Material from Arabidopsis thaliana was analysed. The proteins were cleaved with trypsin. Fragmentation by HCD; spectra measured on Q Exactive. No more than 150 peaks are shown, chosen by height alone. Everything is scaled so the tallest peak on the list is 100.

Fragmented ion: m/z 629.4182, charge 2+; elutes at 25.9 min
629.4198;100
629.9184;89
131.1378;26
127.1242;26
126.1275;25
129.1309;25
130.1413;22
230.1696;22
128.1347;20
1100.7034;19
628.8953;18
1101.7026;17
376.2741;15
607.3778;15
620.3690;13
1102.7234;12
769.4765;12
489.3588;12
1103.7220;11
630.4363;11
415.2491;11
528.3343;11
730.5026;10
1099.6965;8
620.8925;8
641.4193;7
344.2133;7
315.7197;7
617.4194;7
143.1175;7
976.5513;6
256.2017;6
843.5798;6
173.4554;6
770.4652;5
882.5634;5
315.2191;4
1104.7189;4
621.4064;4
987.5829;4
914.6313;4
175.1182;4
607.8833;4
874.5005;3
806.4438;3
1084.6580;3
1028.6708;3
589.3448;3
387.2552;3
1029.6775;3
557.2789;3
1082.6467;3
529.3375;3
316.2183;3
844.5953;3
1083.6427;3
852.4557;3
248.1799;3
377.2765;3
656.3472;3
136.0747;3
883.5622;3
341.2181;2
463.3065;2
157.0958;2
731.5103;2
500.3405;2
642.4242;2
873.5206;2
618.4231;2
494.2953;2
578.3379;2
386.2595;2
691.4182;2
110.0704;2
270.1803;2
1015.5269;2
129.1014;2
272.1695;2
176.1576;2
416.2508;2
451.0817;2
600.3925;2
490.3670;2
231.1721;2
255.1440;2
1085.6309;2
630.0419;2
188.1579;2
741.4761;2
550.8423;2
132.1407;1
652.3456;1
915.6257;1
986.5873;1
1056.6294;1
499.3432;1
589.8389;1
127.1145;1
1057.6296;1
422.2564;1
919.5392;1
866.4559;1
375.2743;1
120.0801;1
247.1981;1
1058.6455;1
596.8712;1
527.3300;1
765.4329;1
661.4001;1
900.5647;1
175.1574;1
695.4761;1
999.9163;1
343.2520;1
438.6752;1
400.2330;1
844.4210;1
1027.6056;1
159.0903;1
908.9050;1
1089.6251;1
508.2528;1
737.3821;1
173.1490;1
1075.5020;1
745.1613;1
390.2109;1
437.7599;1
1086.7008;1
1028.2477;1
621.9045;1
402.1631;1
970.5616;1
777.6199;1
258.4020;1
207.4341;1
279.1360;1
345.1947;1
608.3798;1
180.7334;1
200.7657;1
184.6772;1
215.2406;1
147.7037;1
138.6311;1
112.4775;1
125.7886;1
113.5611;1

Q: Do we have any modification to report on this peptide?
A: Yes, modified as follows: a TMT 6/10/11-plex tag on the N-terminus and a TMT 6/10/11-plex tag on K7.

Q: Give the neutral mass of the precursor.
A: The value is 1256.822 Da, the product of (m/z − 1.00728) and 2.

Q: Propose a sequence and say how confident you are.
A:
  (tmt)-NALLQIK(tmt), probability 0.99

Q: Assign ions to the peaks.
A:
376.27,y(1) +K(tmt)
489.36,y(2) +I
617.42,y(3) +Q
730.50,y(4) +L
843.58,y(5) +L
914.63,y(6) +A
344.21,b(1) +(tmt)-N
415.25,b(2) +A
528.33,b(3) +L
641.42,b(4) +L
769.48,b(5) +Q
882.56,b(6) +I
600.39,y(3)-NH3
387.26,a(2)
500.34,a(3)
629.42,p++
230.17,whole tag
126.13,tag reporter
127.12,tag reporter
128.13,tag reporter
129.13,tag reporter
130.14,tag reporter
131.14,tag reporter
132.14,tag reporter isotope
231.17,whole tag isotope
377.28,y(1) isotope
416.25,b(2) isotope
490.37,y(2) isotope
529.34,b(3) isotope
618.42,y(3) isotope
629.92,p++ isotope
642.42,b(4) isotope
731.51,y(4) isotope
883.56,b(6) isotope

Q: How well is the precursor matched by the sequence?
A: The expected m/z is 629.4184, making the error -0.3 ppm.

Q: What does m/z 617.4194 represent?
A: m/z: 617.4194 | Ion: y(3) | Description: the last 3 residues (QIK), charge 1+